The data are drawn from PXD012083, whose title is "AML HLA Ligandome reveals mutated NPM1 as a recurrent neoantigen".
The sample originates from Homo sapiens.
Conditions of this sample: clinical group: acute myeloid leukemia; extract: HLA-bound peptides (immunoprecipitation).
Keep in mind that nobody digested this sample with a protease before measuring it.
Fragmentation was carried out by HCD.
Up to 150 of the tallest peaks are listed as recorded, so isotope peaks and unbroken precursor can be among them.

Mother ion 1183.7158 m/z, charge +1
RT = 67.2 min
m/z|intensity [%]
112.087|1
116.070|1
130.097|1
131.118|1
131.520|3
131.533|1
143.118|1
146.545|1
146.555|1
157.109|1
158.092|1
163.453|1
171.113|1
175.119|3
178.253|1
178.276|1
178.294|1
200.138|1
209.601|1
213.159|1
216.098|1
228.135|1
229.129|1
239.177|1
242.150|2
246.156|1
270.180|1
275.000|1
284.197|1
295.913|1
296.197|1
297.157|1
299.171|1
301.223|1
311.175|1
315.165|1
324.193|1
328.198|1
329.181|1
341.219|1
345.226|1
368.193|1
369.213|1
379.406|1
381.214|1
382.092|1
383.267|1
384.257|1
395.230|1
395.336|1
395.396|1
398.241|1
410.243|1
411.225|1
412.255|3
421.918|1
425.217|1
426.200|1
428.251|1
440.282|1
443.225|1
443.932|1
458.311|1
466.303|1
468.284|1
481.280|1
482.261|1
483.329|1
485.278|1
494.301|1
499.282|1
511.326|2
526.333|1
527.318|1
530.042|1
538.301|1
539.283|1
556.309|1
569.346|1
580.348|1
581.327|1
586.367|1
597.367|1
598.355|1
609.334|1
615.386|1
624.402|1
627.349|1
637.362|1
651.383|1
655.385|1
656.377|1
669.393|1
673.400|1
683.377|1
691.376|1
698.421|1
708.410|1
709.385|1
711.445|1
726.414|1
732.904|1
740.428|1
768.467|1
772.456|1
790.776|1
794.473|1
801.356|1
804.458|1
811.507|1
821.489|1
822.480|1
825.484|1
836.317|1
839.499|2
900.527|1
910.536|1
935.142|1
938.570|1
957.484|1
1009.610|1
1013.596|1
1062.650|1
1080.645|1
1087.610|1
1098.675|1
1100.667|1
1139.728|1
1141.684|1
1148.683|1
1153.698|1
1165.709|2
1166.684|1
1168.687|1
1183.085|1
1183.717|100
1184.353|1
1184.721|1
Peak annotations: y1 +R = 175.119; y2 +A = 246.156; y3 +V = 345.226; y4 +I = 458.311; y5 +Q = 586.367; y6 +S = 673.400; y8 +QV = 900.527; b2 +AV = 171.113; b3 +I = 284.197; b4 +Q = 412.255; b5 +V = 511.326; b6 +S = 598.355; b7 +Q = 726.414; b8 +I = 839.499; b9 +V = 938.570; b10 +A = 1009.610; y1-H2O = 157.109; y5-NH3 = 569.346; y6-H2O = 655.385; y6-NH3 = 656.377; b5-NH3 = 494.301; b6-H2O = 580.348; b6-NH3 = 581.327; b7-H2O = 708.410; b7-NH3 = 709.385; b8-H2O = 821.489; b8-NH3 = 822.480; a2 = 143.118; a4 = 384.257; a5 = 483.329; a7 = 698.421; a8 = 811.507; parent-H2O = 1165.709; parent-NH3 = 1166.684; parent = 1183.717; int(QV-CO) = 200.138; int(VI) = 213.159; int(SQ) = 216.098; int(QV) = 228.135; int(IQ) = 242.150; int(QVS-H2O) = 297.157; int(QVS) = 315.165; int(SQI) = 329.181; int(VIQ) = 341.219; int(IQVS) = 428.251; int(QVSQ) = 443.225; immonium R-NH3 = 112.087; parent 13C = 1184.721
Best hit: AVIQVSQIVAR
Confidence: 99%
Elemental formula: C52H94N16O15
Precursor error: +0.1 ppm
Share of listed intensity explained: 85%
Cleavages seen: 9 of 10
Source protein: L-xylulose reductase (DCXR, Q7Z4W1)
Neutral mass: 1182.709 Da
Order taken from the database: A1-V2